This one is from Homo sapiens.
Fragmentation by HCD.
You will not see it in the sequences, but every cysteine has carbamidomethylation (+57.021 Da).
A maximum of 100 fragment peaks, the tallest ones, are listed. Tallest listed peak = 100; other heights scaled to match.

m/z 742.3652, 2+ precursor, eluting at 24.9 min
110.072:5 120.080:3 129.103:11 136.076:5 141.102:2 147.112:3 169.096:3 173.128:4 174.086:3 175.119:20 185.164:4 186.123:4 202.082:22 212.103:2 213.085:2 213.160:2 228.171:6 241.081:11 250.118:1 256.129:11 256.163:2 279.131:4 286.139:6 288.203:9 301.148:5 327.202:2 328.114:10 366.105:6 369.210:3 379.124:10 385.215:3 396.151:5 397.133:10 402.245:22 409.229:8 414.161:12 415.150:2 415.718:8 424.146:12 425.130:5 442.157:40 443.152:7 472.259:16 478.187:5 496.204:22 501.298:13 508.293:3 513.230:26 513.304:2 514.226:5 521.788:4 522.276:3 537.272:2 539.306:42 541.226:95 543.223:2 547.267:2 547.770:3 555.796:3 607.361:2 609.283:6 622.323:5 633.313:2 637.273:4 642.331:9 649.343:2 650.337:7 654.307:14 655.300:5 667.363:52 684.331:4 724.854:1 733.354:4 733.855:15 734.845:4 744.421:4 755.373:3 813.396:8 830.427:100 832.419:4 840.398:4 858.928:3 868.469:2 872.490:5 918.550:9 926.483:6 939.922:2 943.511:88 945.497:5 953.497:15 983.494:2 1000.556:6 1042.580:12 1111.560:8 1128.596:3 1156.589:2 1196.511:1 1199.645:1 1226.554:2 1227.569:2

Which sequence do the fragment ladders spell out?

Precursor neutral mass is 1482.716 Da (m/z 742.3652, charge state 2+).

For the y series, read from the C-terminus and start from water plus a proton (19.018):
y1 175.119: +156.101 = R
y2 288.203: +113.084 = L/I
y3 402.245: +114.042 = N
y4 539.306: +137.061 = H
y5 667.363: +128.057 = Q
y6 830.427: +163.064 = Y
y7 943.511: +113.084 = L/I
y8 1042.580: +99.069 = V
From the end of the y ladder to the whole peptide (MH+): 441.14 = an open gap

b fragments, read from the N-terminus, starting with one proton (1.007):
b? 241.081: +240.074 = an open gap
b? 328.114: +87.033 = S
b? 442.157: +114.043 = N
b? 541.226: +99.069 = V
b? 654.307: +113.081 = L/I

Combined: [gap 240.074]SNVLYQHNLR. These steps give only the mass of each gap. Leu and Ile weigh the same, so both are written L.

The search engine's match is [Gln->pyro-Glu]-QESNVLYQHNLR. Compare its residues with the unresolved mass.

240.074: [Gln->pyro-Glu]-QE, 240.075 by calculation
Total: 1482.722 Da calculated, 1482.716 Da from the precursor.

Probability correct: 99%
Fragment annotation:
| m/z | ion |
|---|---|
| 175.12 | y1 |
| 288.20 | y2 |
| 402.25 | y3 |
| 539.31 | y4 |
| 667.36 | y5 |
| 830.43 | y6 |
| 415.72 | y6²⁺ |
| 943.51 | y7 |
| 472.26 | y7²⁺ |
| 1042.58 | y8 |
| 521.79 | y8²⁺ |
| 241.08 | b2 |
| 328.11 | b3 |
| 442.16 | b4 |
| 541.23 | b5 |
| 654.31 | b6 |
| 385.22 | y3-NH3 |
| 522.28 | y4-NH3 |
| 650.34 | y5-NH3 |
| 813.40 | y6-NH3 |
| 926.48 | y7-NH3 |
| 424.15 | b4-H2O |
| 425.13 | b4-NH3 |
| 213.09 | a2 |
| 414.16 | a4 |
| 513.23 | a5 |
| 733.86 | prec-NH3²⁺ |
| 174.09 | int. SN-CO |
| 185.16 | int. VL-CO |
| 202.08 | int. SN |
| 213.16 | int. VL |
| 301.15 | int. SNV |
| 327.20 | int. NVL |
| 110.07 | imm H |
| 136.08 | imm Y |